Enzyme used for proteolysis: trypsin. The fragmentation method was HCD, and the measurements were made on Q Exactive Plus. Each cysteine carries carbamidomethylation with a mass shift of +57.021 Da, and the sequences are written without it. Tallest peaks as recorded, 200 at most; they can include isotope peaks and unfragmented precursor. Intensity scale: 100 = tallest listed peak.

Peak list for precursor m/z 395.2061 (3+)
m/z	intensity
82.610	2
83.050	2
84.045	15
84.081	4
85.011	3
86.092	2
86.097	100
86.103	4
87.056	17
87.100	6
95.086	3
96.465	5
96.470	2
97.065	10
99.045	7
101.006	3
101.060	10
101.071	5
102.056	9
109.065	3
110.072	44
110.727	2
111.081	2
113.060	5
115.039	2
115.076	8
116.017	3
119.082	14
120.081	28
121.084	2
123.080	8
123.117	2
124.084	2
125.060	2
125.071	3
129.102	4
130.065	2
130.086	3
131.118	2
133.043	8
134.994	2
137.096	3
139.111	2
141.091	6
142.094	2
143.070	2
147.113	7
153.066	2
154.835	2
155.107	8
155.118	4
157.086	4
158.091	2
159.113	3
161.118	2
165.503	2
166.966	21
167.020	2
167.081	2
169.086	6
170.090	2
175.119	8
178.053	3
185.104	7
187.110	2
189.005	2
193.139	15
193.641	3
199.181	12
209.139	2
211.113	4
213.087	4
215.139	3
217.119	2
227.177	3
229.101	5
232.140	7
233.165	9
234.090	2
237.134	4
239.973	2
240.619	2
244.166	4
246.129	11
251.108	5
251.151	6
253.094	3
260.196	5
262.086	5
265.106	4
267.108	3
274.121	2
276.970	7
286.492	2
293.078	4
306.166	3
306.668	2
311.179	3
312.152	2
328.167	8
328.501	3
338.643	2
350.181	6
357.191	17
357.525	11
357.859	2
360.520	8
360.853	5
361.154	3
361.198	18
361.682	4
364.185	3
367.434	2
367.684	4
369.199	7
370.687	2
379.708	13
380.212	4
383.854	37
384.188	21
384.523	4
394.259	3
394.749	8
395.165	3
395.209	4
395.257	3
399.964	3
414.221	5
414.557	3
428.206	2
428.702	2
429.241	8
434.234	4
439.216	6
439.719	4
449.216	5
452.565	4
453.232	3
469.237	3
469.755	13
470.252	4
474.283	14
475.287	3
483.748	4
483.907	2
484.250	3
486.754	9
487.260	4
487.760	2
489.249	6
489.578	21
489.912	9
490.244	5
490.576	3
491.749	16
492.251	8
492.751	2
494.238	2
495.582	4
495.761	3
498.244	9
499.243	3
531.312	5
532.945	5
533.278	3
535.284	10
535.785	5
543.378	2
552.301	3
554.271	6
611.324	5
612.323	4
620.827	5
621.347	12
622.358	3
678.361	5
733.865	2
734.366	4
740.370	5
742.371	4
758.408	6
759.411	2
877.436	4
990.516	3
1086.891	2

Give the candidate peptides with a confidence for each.
  NPDVHFIWR [0.99]

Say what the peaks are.
86.097,immonium L/I
87.056,a1
87.100,immonium L/I M+1
110.072,immonium H
120.081,immonium F
121.084,immonium F M+1
175.119,y1
311.179,y4++
357.191,y8+++
357.525,y8+++ M+1
357.859,y8+++ M+2
361.198,y2
379.708,y5++
380.212,y5++ M+1
429.241,y6++
449.216,int PDVH
474.283,y3
475.287,y3 M+1
486.754,y7++
487.260,y7++ M+1
487.760,y7++ M+2
535.284,y8++
535.785,y8++ M+1
621.347,y4
758.408,y5
759.411,y5 M+1